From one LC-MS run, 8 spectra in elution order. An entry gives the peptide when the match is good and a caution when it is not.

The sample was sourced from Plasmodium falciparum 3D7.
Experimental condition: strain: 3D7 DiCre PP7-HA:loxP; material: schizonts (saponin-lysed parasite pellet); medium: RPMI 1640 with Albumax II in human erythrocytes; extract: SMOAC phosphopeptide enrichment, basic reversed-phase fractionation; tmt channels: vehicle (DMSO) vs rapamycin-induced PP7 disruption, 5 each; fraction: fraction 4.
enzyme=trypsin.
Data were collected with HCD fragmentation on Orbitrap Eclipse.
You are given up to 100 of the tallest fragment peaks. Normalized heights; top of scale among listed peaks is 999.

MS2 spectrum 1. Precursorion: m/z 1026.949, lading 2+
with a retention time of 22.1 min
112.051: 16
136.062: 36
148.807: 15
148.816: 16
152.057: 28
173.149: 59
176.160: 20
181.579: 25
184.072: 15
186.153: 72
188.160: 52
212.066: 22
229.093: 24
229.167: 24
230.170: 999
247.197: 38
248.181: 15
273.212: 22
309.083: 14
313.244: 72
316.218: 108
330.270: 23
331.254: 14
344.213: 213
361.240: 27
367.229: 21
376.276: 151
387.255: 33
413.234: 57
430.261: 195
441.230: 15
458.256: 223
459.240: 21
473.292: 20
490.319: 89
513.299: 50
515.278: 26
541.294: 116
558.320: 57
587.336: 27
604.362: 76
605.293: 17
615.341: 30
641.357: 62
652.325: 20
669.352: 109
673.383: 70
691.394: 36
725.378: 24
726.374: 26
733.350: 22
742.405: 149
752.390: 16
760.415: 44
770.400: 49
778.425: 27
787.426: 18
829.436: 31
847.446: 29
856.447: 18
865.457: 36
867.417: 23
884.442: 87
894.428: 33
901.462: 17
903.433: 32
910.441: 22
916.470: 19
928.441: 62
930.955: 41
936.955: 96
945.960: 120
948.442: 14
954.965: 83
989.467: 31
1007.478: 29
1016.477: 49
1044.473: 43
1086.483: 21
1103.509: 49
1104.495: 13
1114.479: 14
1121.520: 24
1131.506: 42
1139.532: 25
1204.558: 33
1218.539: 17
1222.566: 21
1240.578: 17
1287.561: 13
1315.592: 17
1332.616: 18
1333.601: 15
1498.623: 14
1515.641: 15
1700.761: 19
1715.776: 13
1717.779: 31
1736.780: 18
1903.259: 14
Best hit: (tmt)-NNM(ox)QTNC(cam)S(ph)SSNNK(tmt) [tentative, 50%]; alternatively (tmt)-NNM(ox)QT(ph)NC(cam)SSSNNK(tmt) [doubtful, 30%]; alternatively (tmt)-NNM(ox)QTNC(cam)SS(ph)SNNK(tmt) [doubtful, 15%]
Assigned peaks for the first candidate: cleaved tag at 230.170, a1 at 316.218, b1 at 344.213, y1 at 376.276, a2 at 430.261, b2-NH3 at 441.230, b2 at 458.256, y2-NH3 at 473.292, y2 at 490.319, b3-CH4SO at 541.294, y3-NH3 at 587.336, y3 at 604.362, b3 at 605.293, b4-CH4SO at 669.352, y4-H2O at 673.383, y4 at 691.394, b4 at 733.350, y5-H2O at 760.415, b5-CH4SO at 770.400, y5 at 778.425, y6-H3PO4 at 847.446, b6-CH4SO at 884.442, b6 at 948.442, y7-H3PO4 at 1007.478, b7-CH4SO at 1044.473, y8-H3PO4 at 1121.520, y9-H3PO4 at 1222.566

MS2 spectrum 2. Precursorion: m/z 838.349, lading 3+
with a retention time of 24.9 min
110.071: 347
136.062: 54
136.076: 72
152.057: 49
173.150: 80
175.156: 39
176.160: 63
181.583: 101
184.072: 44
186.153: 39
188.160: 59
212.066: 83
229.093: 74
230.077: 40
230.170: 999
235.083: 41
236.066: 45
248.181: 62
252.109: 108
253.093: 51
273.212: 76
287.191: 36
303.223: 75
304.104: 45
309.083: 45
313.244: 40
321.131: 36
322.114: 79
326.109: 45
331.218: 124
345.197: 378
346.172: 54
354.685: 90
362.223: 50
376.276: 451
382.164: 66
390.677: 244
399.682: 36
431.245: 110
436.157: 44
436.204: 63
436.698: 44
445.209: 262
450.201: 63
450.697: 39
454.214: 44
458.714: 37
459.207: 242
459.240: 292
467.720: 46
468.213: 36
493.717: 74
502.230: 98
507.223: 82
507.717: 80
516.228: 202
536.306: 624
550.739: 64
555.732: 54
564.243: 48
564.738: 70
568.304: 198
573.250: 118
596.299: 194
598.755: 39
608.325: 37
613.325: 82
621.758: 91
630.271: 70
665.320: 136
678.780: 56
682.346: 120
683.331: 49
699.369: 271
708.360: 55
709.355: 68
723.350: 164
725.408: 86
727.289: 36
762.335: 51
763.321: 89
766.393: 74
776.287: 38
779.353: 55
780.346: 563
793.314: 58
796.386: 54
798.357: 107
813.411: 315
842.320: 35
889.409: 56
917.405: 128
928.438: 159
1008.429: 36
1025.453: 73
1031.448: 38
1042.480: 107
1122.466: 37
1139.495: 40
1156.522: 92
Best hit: (tmt)-DNHS(ph)DHNNNNNDNYC(cam)K(tmt) [confident, 99%]
Assigned peaks: Imm-H at 110.071, Imm-Y at 136.076, int(NN) at 229.093, int(ND) at 230.077, cleaved tag at 230.170, int(NH) at 252.109, int(DH) at 253.093, b1 at 345.197, y1 at 376.276, b5-H3PO4++ at 390.677, a2 at 431.245, b6-H3PO4++ at 459.207, b2 at 459.240, b7-H3PO4++ at 516.228, y2 at 536.306, a3 at 568.304, b8-H3PO4++ at 573.250, b3 at 596.299, b9-H3PO4++ at 630.271, b4-H3PO4 at 665.320, y3-NH3 at 682.346, y3 at 699.369, b5-H3PO4 at 780.346, y4-NH3 at 796.386, y4 at 813.411, b6-H3PO4 at 917.405, y5 at 928.438, y6-NH3 at 1025.453, b7-H3PO4 at 1031.448, y6 at 1042.480, y7-NH3 at 1139.495, y7 at 1156.522

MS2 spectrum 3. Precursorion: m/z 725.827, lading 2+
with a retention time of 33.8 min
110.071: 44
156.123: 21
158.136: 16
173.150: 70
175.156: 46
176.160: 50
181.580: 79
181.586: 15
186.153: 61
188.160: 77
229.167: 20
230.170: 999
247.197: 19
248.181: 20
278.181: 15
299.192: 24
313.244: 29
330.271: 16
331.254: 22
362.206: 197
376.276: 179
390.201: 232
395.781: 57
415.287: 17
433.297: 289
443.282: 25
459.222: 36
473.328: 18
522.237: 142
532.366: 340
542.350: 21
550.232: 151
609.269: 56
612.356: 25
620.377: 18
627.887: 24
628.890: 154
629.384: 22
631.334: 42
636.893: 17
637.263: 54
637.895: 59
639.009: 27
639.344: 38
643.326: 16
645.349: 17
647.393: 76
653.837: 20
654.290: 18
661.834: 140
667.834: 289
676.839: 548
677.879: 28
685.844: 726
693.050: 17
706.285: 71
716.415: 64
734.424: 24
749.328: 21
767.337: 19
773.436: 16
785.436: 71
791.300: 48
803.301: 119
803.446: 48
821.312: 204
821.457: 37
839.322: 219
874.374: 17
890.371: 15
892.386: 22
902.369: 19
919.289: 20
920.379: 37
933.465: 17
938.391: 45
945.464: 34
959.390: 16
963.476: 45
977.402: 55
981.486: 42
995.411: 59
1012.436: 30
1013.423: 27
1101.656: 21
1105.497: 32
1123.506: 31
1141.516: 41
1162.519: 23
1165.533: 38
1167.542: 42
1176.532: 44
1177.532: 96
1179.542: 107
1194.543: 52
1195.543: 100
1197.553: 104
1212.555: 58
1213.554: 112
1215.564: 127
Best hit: (tmt)-C(cam)C(cam)SS(ph)DVGK(tmt) [fairly confident, 95%]
Assigned peaks: cleaved tag at 230.170, a1 at 362.206, y1 at 376.276, b1 at 390.201, y2-H2O at 415.287, y2 at 433.297, a2 at 522.237, y3 at 532.366, b2 at 550.232, a3 at 609.269, y4-H2O at 629.384, b3 at 637.263, y4 at 647.393, precursor-H3PO4++ at 676.839, b4-H3PO4 at 706.285, y5-H3PO4 at 716.415, y6-H3PO4 at 803.446, b5-H3PO4 at 821.312, b5 at 919.289, b6-H3PO4 at 920.379, y7-H3PO4 at 963.476, b7-H3PO4 at 977.402

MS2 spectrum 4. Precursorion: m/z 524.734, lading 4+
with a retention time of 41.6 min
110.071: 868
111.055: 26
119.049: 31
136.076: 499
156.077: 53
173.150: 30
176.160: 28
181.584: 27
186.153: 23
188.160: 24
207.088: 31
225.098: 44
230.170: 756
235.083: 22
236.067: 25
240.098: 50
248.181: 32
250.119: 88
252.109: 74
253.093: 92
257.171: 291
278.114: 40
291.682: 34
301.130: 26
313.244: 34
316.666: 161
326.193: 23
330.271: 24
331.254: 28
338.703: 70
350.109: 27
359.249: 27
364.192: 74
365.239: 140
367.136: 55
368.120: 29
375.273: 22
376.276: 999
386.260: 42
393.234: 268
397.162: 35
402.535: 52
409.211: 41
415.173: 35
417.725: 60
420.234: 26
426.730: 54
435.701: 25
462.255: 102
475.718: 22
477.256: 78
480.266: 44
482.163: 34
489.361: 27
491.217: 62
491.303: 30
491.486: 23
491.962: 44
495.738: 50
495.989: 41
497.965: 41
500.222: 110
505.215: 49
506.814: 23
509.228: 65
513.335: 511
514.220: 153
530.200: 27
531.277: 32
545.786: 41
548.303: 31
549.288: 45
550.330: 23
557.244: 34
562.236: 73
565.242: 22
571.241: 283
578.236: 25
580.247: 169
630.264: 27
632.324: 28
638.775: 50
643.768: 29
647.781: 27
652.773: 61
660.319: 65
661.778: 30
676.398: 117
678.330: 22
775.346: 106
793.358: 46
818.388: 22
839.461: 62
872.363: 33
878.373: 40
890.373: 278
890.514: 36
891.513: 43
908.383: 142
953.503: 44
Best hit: (tmt)-YSS(ph)EDDHNYYHK(tmt) [fairly confident, 90%]; alternatively (tmt)-YS(ph)SEDDHNYYHK(tmt) [doubtful, 10%]
Assigned peaks for the first candidate: Imm-H at 110.071, Imm-Y at 136.076, int(DH-CO) at 225.098, cleaved tag at 230.170, int(NY-CO) at 250.119, int(HN) at 252.109, int(DH) at 253.093, y2++ at 257.171, int(NY) at 278.114, int(YH) at 301.130, y3++ at 338.703, y1-NH3 at 359.249, y6+++ at 364.192, a1 at 365.239, int(DHN) at 367.136, int(DDH) at 368.120, y1 at 376.276, b1 at 393.234, y7+++ at 402.535, int(HNY) at 415.173, y4++ at 420.234, b2-H2O at 462.255, y5++ at 477.256, b2 at 480.266, int(DDHN) at 482.163, y2 at 513.335, int(DHNY) at 530.200, y6++ at 545.786, b3-H3PO4 at 549.288, int(HNYY) at 578.236, b8-H3PO4++ at 580.247, b9-H3PO4++ at 661.778, y3 at 676.398, b4-H3PO4 at 678.330, b5-H3PO4 at 793.358, y4 at 839.461, b6-H3PO4 at 908.383, y5 at 953.503

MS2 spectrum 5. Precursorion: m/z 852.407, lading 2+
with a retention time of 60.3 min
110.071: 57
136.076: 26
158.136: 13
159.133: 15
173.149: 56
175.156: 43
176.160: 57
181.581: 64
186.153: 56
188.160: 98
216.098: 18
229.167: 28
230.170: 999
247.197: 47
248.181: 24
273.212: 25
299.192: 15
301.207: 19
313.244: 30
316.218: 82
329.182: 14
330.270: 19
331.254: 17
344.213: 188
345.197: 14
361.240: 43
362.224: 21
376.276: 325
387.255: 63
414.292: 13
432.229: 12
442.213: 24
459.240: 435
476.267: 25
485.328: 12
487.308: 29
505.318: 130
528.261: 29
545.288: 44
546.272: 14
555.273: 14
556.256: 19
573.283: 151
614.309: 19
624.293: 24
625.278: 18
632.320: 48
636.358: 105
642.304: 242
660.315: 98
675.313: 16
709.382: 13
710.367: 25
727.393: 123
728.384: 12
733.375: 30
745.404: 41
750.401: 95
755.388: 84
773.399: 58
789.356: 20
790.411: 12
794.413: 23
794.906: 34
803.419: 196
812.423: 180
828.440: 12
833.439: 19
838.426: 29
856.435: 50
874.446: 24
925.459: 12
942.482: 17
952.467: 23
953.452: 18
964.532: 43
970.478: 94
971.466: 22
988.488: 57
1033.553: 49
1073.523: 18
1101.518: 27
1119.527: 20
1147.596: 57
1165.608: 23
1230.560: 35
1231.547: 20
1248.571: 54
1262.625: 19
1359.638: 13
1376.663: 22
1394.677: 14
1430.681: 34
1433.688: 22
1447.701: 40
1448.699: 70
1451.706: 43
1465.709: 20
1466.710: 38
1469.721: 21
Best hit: (tmt)-NDNSIT(ph)NMEK(tmt) [fairly confident, 85%]; alternatively (tmt)-NDNS(ph)ITNMEK(tmt) [doubtful, 15%]
Assigned peaks for the first candidate: cleaved tag at 230.170, a1 at 316.218, b1 at 344.213, y1 at 376.276, b2-NH3 at 442.213, b2 at 459.240, y2-H2O at 487.308, y2 at 505.318, a3 at 545.288, b3-H2O at 555.273, b3-NH3 at 556.256, b3 at 573.283, a4 at 632.320, y3 at 636.358, b4-H2O at 642.304, b4 at 660.315, y4-NH3 at 733.375, a5 at 745.404, y4 at 750.401, b5-H2O at 755.388, b5 at 773.399, precursor-H3PO4++ at 803.419, y5-H3PO4 at 833.439, b6-H3PO4 at 856.435, b7-H3PO4 at 970.478, y7-H3PO4 at 1033.553, b8-H3PO4 at 1101.518, y8-H3PO4 at 1147.596, b9-H3PO4 at 1230.560, y9-H3PO4 at 1262.625

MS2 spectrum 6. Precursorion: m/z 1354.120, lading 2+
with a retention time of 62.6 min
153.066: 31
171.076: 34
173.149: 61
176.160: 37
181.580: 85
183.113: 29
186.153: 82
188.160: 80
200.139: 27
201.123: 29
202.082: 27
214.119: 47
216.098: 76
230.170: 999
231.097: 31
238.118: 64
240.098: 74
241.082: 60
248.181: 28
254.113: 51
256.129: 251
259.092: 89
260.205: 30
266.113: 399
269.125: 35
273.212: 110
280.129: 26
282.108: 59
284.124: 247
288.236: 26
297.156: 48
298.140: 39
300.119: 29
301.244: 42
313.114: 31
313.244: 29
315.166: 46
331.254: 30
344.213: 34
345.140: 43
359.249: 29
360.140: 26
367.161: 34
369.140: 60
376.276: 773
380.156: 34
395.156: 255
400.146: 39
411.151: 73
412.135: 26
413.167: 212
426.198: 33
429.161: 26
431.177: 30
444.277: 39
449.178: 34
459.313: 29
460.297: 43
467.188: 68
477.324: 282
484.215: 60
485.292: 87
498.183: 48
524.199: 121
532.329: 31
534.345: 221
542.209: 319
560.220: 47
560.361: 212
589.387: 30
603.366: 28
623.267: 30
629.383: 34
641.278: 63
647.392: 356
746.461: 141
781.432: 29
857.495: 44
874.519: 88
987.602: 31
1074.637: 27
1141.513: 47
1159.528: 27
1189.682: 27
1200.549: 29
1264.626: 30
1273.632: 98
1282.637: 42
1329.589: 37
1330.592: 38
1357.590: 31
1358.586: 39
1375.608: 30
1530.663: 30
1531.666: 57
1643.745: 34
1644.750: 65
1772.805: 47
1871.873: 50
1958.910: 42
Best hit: (ac)-ASTEEVSQERSENSIQVS(ph)M(ox)TK(tmt) [tentative, 60%]; alternatively (ac)-ASTEEVSQERSENS(ph)IQVSM(ox)TK(tmt) [doubtful, 25%]
Assigned peaks for the first candidate: cleaved tag at 230.170, b3-H2O at 284.124, int(VSQ-H2O) at 297.156, int(VSQ) at 315.166, int(SQE) at 345.140, y1-NH3 at 359.249, int(TEE) at 360.140, y1 at 376.276, b4-H2O at 413.167, b4 at 431.177, y2-H2O at 459.313, y2-NH3 at 460.297, y2 at 477.324, b5-H2O at 542.209, b5 at 560.220, y3-CH4SO at 560.361, b6-H2O at 641.278, b10-H2O at 1141.513, b10 at 1159.528, b12-H2O at 1357.590, b12-H2O 13C at 1358.586, b12 at 1375.608

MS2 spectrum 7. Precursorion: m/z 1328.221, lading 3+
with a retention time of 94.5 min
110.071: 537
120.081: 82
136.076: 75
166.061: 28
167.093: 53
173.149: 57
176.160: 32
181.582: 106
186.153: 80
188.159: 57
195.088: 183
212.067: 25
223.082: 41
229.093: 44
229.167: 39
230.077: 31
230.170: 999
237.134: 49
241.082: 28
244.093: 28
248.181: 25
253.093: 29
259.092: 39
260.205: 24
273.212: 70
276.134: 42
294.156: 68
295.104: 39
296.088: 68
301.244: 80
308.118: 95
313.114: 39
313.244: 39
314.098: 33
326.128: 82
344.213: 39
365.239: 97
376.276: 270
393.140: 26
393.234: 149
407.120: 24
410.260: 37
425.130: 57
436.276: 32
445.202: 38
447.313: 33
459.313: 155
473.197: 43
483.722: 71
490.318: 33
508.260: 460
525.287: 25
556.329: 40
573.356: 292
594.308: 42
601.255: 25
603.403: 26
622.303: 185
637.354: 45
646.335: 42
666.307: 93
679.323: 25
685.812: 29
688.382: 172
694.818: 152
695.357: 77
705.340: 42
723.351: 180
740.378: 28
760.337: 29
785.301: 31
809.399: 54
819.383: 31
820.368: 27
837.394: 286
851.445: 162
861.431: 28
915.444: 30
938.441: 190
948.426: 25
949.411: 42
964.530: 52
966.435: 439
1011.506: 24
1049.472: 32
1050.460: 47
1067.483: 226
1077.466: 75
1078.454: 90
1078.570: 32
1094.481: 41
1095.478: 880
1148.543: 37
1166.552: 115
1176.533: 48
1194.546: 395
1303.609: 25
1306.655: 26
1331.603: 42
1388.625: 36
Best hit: (tmt)-YDNTNEEVHGMFQSDEEY(ph)DNNNLYDNM(ox)K(tmt) [leaning, 80%]; alternatively (tmt)-YDNTNEEVHGMFQS(ph)DEEYDNNNLYDNM(ox)K(tmt) [doubtful, 15%]
Assigned peaks for the first candidate: Imm-H at 110.071, Imm-F at 120.081, Imm-Y at 136.076, int(HG-CO) at 167.093, int(HG) at 195.088, int(NN) at 229.093, int(DN) at 230.077, cleaved tag at 230.170, int(VH) at 237.134, int(EE-H2O) at 241.082, int(NE) at 244.093, int(EE) at 259.092, int(FQ) at 276.134, int(VHG) at 294.156, int(HGM) at 326.128, a1 at 365.239, y1 at 376.276, int(YDN) at 393.140, b1 at 393.234, y2-CH4SO at 459.313, int(HGMF) at 473.197, b2 at 508.260, y3-CH4SO at 573.356, a3 at 594.308, b3 at 622.303, y3 at 637.354, b9++ at 666.307, b10-H2O++ at 685.812, y4-CH4SO at 688.382, b10++ at 694.818, a4 at 695.357, b4-H2O at 705.340, b4 at 723.351, b11++ at 760.337, a5 at 809.399, b5-H2O at 819.383, b5-NH3 at 820.368, b5 at 837.394, y5-CH4SO at 851.445, y5 at 915.444, a6 at 938.441, b6-H2O at 948.426, b6-NH3 at 949.411, y6-CH4SO at 964.530, b6 at 966.435, y6-NH3 at 1011.506, a7 at 1067.483, b7-H2O at 1077.466, b7-NH3 at 1078.454, y7-CH4SO at 1078.570, b7 at 1095.478, a8 at 1166.552, b8-H2O at 1176.533, b8 at 1194.546, a9 at 1303.609, y9-CH4SO at 1306.655, b9 at 1331.603, b10 at 1388.625

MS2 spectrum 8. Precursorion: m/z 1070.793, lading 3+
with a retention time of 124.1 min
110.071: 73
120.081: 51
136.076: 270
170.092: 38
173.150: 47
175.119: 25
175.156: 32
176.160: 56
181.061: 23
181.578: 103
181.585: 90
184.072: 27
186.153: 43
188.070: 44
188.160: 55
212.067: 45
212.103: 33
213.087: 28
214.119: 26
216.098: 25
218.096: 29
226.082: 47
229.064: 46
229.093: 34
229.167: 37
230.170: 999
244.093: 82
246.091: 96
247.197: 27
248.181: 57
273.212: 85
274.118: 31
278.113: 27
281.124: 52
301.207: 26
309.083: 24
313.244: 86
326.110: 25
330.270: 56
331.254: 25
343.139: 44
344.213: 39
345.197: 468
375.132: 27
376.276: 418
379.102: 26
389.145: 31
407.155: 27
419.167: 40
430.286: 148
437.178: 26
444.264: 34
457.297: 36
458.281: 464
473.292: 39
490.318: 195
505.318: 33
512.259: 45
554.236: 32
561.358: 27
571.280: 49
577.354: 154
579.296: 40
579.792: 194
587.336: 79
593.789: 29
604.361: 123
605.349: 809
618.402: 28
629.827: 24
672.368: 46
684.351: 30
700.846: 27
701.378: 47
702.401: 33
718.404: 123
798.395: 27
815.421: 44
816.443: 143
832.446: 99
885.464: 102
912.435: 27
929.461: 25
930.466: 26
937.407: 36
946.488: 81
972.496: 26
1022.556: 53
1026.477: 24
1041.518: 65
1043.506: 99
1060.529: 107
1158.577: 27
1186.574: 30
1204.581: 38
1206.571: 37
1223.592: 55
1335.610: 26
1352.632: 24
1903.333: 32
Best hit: (tmt)-DIFPNS(ph)SS(ph)YVNMNEYNNNNNNK(tmt) [doubtful, 30%]; alternatively (tmt)-DIFPNS(ph)SSY(ph)VNMNEYNNNNNNK(tmt) [doubtful, 20%]; alternatively (tmt)-DIFPNSS(ph)S(ph)YVNMNEYNNNNNNK(tmt) [doubtful, 15%]; alternatively (tmt)-DIFPNSS(ph)SY(ph)VNMNEYNNNNNNK(tmt) [doubtful, 15%]
Assigned peaks for the first candidate: Imm-F at 120.081, Imm-Y at 136.076, int(PN) at 212.103, int(VN) at 214.119, int(NE-CO) at 216.098, int(NM-CO) at 218.096, int(NE-H2O) at 226.082, int(NN) at 229.093, cleaved tag at 230.170, int(NE) at 244.093, int(NM) at 246.091, int(YN) at 278.113, b1 at 345.197, int(MNE) at 375.132, y1 at 376.276, int(PNS(ph)) at 379.102, int(NEY-H2O) at 389.145, int(NEY) at 407.155, a2 at 430.286, b2 at 458.281, y2-NH3 at 473.292, y2 at 490.318, a3 at 577.354, b3-H2O at 587.336, y3 at 604.361, b3 at 605.349, y4-NH3 at 701.378, b4 at 702.401, y4 at 718.404, y5-NH3 at 815.421, b5 at 816.443, y5 at 832.446, b6-H3PO4 at 885.464, y6-NH3 at 929.461, y6-NH3 13C at 930.466, y6 at 946.488, b7-H3PO4 at 972.496, y7-NH3 at 1043.506, y7 at 1060.529, y8-NH3 at 1206.571, y8 at 1223.592, y9-NH3 at 1335.610, y9 at 1352.632